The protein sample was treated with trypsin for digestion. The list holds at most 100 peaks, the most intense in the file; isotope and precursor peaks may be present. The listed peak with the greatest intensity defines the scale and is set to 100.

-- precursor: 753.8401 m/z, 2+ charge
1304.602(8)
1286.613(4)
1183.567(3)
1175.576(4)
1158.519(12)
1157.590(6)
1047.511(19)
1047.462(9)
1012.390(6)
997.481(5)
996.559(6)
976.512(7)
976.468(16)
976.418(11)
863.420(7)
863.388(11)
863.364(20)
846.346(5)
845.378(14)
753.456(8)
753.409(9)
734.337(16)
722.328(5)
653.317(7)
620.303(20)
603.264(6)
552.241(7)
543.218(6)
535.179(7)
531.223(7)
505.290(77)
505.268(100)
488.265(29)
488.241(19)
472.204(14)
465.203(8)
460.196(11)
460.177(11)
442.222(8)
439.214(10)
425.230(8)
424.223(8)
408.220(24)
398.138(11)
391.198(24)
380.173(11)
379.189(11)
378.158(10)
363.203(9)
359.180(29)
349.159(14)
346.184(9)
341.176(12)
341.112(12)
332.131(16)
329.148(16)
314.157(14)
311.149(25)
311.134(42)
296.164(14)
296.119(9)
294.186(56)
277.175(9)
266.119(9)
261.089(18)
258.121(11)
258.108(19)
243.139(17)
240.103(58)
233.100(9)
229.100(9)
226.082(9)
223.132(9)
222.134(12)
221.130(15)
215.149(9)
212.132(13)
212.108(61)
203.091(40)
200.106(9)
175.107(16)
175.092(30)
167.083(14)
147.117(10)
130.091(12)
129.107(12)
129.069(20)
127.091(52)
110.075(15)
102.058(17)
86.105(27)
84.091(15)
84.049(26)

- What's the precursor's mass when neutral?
  Neutral mass: 1505.666 Da; formula: (m/z − 1.00728) × 2.

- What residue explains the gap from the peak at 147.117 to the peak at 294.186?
  The separation is 147.069, consistent with phenylalanine (F) at residue mass 147.068.

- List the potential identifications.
  1. AMEQALENDPNFK	0.99

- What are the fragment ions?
  102.058 is imm(E), 130.091 is y1-NH3, 147.117 is y1, 175.092 is a2, 203.091 is b2, 294.186 is y2, 311.134 is internal EQA-H2O, 329.148 is internal EQA, 332.131 is b3, 391.198 is y3-NH3, 408.220 is y3, 460.177 is b4, 472.204 is internal LEND, 488.241 is y4-NH3, 505.268 is y4, 531.223 is b5, 603.264 is y5-NH3, 620.303 is y5, 734.337 is y6, 845.378 is y7-H2O, 846.346 is y7-NH3, 863.388 is y7, 976.468 is y8, 1047.511 is y9, 1157.590 is y10-H2O, 1158.519 is y10-NH3, 1175.576 is y10, 1286.613 is y11-H2O, 1304.602 is y11

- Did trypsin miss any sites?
  No, none.

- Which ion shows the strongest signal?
  m/z: 505.268 | Ion: y4 | Description: the last 4 residues (PNFK), charge 1+

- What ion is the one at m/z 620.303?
  The identity of the m/z 620.303 peak is y5: the last 5 residues (DPNFK), charge 1+.